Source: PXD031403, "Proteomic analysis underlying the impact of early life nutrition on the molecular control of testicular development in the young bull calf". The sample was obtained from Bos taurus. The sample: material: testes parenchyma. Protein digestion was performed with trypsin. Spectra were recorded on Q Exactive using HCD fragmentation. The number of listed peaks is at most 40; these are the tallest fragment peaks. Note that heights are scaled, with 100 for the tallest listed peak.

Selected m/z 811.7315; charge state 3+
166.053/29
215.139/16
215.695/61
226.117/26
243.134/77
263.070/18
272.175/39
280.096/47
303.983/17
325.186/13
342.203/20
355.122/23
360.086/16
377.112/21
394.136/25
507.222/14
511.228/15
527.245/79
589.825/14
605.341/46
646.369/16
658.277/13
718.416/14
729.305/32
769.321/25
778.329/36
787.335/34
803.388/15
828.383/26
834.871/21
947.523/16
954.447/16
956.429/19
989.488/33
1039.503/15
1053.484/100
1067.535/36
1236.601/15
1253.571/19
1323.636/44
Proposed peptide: LEVPTDGNAGLLAEPQVAM(+15.99)FC(+57.02)GK
P(correct): 99%
Next best: none in contention
Share of listed intensity explained: 47% | Organism: Bos taurus | Precursor neutral mass: 2432.173 Da | Specificity: one end was not made by the enzyme | Order not fixed by the main ion series: L1-E2, P4-G10, A13-E14, F20-K23
Explained peaks: 215.139 a_2, 226.117 internal-PQ, 243.134 b_2, 325.186 internal-PQV, 342.203 b_3, 511.228 y_4, 527.245 y_9^2, 658.277 y_5, 729.305 y_6, 828.383 y_7, 954.447 b_10, 956.429 y_8, 989.488 y_9-CH4SO, 1053.484 y_9, 1067.535 b_11, 1253.571 y_11